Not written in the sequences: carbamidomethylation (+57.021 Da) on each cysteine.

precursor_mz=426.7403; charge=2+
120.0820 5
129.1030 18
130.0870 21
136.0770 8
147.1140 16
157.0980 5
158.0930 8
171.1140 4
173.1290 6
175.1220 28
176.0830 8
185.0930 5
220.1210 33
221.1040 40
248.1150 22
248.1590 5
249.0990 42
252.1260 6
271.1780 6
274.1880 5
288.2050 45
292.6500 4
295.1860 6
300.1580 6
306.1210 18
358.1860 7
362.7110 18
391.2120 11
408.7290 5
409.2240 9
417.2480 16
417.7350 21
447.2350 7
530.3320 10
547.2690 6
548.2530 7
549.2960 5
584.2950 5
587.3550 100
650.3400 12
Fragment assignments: 175.12 [y1 +R]; 288.21 [y2 +I]; 417.25 [y3 +E]; 530.33 [y4 +I]; 587.36 [y5 +G]; 362.71 [y6²⁺ +H]; 158.09 [y1-NH3]; 271.18 [y2-NH3]; 248.12 [b2-H2O]; 249.10 [b2-NH3]; 306.12 [b3-NH3]; 547.27 [b5-H2O]; 548.25 [b5-NH3]; 417.74 [precursor-H2O²⁺]; 171.11 [int GI]; 300.16 [int GIE]
Top hit: QHGIEIR
Confidence: almost certain, 99%
Competing matches: none
Molecular formula: C36H61N13O11
Monoisotopic mass: 851.4613 Da
Precursor mass error: +5.5 ppm
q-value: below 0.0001
Precursor neutral mass: 851.466 Da
Order not fixed by the main ion series: none

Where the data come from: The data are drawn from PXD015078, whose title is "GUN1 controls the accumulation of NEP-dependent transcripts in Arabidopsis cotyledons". The analysed material came from Arabidopsis thaliana. Conditions of this sample: strain: Col-0; genotype: wild type; material: seedlings (cotyledons); treatment: lincomycin; time: 6 days after sowing; extract: soluble protein fraction. The peptides result from digestion with trypsin. The spectra were recorded on Q Exactive.